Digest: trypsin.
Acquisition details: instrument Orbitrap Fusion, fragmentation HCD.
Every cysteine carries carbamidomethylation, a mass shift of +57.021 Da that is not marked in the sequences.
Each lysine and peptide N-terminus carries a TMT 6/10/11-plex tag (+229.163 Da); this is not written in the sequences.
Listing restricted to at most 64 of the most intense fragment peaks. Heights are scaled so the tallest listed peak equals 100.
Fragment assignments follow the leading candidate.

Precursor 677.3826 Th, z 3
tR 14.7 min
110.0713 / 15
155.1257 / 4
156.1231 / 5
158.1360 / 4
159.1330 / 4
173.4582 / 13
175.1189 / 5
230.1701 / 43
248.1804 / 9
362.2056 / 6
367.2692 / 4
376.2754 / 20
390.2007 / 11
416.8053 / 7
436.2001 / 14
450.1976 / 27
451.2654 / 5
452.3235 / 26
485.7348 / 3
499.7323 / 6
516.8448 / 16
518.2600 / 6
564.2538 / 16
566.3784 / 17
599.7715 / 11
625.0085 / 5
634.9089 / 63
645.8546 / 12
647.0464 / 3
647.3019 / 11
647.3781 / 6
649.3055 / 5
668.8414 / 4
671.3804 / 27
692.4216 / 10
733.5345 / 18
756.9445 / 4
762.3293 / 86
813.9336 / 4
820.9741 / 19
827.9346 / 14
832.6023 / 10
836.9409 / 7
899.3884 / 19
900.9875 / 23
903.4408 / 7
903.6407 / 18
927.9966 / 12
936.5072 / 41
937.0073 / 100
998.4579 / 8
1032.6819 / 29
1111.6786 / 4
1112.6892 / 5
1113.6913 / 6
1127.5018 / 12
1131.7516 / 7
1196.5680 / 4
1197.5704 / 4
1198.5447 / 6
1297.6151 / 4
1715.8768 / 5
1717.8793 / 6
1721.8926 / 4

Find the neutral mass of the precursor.
2029.126 Da; that is (m/z − 1.00728) times 3.

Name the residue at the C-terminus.
K = lysine.

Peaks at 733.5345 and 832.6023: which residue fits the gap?
Here the gap is 99.0678, a match for valine (V) with its residue mass of 99.0684.

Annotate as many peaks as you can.
110.07,imm. H
230.17,tag ion
362.21,a1
367.27,y2++
376.28,y1
390.20,b1
416.81,y3++
450.20,b6++
452.32,y4++
499.73,b7++
516.84,y5++
518.26,b3
564.25,b8++
566.38,y6++
599.77,b9++
634.91,y7++
647.30,b4
649.31,b10++
671.38,prec-H2O+++
692.42,y8++
733.53,y2
756.94,y9++
762.33,b5
820.97,y11++
827.93,b11++
832.60,y3
899.39,b6
903.64,y4
998.46,b7
1032.68,y5
1127.50,b8
1131.75,y6
1198.54,b9
1297.62,b10

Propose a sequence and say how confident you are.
{"CGAEDHVEAVKK": "99%"}

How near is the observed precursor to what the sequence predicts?
The calculated m/z comes out at 677.3818, for an error of +1.2 ppm.

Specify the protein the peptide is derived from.
Alanyl-tRNA editing protein Aarsd1 (AARSD1, Q9BTE6), residues 266 to 277.

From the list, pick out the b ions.
b1, b3, b4, b5, b6, b7, b8, b9, b10 and b11.

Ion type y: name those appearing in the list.
y1, y2, y3, y4, y5, y6, y7, y8, y9 and y11.